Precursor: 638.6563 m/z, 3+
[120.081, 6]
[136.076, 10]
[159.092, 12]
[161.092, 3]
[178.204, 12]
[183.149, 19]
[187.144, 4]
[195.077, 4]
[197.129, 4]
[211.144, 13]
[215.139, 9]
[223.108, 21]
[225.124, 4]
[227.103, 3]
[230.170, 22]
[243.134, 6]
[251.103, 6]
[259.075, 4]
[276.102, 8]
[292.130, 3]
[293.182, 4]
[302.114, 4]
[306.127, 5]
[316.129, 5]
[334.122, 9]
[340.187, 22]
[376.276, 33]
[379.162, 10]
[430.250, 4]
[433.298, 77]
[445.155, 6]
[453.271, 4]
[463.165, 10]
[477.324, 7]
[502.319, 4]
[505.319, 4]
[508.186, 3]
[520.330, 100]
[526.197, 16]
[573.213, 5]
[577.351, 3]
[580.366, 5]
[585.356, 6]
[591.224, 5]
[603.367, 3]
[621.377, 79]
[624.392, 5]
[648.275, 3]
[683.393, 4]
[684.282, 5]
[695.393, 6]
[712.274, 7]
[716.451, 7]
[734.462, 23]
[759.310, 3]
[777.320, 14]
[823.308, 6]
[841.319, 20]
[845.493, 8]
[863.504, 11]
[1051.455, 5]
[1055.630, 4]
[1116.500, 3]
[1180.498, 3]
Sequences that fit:
#1 SYQM(ox)WEPLELTSGK(tmt)	99%
PTMs: oxidation on M4 and a TMT 6/10/11-plex tag on K14 | Elemental formula: C83[13C]4H133N18[15N]O27S | Precursor error: +1.4 ppm | Cleavages seen: 11 of 13 | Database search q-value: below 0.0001 | Order not shown by the fragments: S1-Y2, P7-L8
Labelled peaks: Y immonium at 136.076; W immonium at 159.092; int(PL-CO) at 183.149; int(LT-CO) at 187.144; int(LT-H2O) at 197.129; int(PL) at 211.144; int(LT) at 215.139; a2 at 223.108; int(LE-H2O) at 225.124; int(EP) at 227.103; tag ion at 230.170; int(LE) at 243.134; b2 at 251.103; int(QM(ox)) at 276.102; int(YQ) at 292.130; int(M(ox)W-CO) at 306.127; int(WE) at 316.129; int(M(ox)W) at 334.122; int(EPL) at 340.187; y1 at 376.276; b3 at 379.162; y2 at 433.298; int(M(ox)WE-H2O) at 445.155; int(PLEL) at 453.271; int(M(ox)WE) at 463.165; y3-H2O at 502.319; b4-H2O at 508.186; y3 at 520.330; b4 at 526.197; int(QM(ox)WE) at 591.224; y4-H2O at 603.367; y4 at 621.377; b5-CH4SO at 648.275; a5 at 684.282; b5 at 712.274; y5-H2O at 716.451; y5 at 734.462; b6-CH4SO at 777.320; b6-H2O at 823.308; b6 at 841.319; y6-H2O at 845.493; y6 at 863.504; b8 at 1051.455; y8-H2O at 1055.630; b9-CH4SO at 1116.500; b9 at 1180.498

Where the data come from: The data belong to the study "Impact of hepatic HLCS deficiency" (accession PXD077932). The sample comes from Mus musculus. Sample details: run type: fraction series; material: liver; genotype: Hlcs floxed; time: 24 h fasted; tmt mix: eGFP-injected control and iCre-injected Hlcs liver knockout; fraction: 16. The digest was prepared with trypsin. Spectra were acquired by HCD fragmentation; the instrument was Orbitrap Fusion Lumos.